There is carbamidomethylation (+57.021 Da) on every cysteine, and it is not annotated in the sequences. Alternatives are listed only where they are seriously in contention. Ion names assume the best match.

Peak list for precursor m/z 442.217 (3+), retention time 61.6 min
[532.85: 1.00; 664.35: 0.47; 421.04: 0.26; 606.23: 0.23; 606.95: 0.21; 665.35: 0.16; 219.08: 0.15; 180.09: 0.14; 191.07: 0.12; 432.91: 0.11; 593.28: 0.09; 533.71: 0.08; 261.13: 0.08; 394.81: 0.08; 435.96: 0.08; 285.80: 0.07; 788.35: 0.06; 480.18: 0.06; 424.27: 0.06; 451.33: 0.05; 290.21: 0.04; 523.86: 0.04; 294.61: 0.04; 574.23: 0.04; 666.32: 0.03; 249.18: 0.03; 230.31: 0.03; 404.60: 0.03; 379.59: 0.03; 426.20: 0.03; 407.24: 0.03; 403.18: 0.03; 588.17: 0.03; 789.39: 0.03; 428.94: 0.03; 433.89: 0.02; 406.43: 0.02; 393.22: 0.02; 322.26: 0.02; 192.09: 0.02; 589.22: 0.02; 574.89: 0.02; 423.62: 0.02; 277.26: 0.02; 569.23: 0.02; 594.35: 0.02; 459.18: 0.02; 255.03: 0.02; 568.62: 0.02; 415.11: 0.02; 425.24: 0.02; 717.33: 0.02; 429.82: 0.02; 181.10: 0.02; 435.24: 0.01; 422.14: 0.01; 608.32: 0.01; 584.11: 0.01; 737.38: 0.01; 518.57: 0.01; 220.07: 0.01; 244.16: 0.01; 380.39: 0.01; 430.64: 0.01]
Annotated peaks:
b2 261.13
y2 322.26
y6 2+ 394.81
b3 424.27
b3 iso1 425.24
y7 2+ 451.33
y3 459.18
y8 2+ 532.85
y4 588.17
y9 2+ 606.23
y6 788.35
y6 iso1 789.39
Assignment: IM[Oxidation]YLAEEHFR (prob. 99%)
Bond coverage: 7 of 9

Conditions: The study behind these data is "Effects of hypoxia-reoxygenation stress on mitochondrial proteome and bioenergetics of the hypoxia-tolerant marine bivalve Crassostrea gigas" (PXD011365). The sample material stems from Magallana gigas. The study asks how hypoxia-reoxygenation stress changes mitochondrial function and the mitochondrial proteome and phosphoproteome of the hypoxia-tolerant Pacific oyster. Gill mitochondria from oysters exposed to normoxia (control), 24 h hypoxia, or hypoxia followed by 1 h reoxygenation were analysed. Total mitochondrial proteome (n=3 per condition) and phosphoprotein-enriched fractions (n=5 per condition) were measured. Recorded for this sample: material: gill mitochondria; extract: phosphoprotein-enriched mitochondrial proteins. Proteins were proteolysed with trypsin. The fragmentation method was CID. MS2 resolution: low (0.5 m/z tolerance).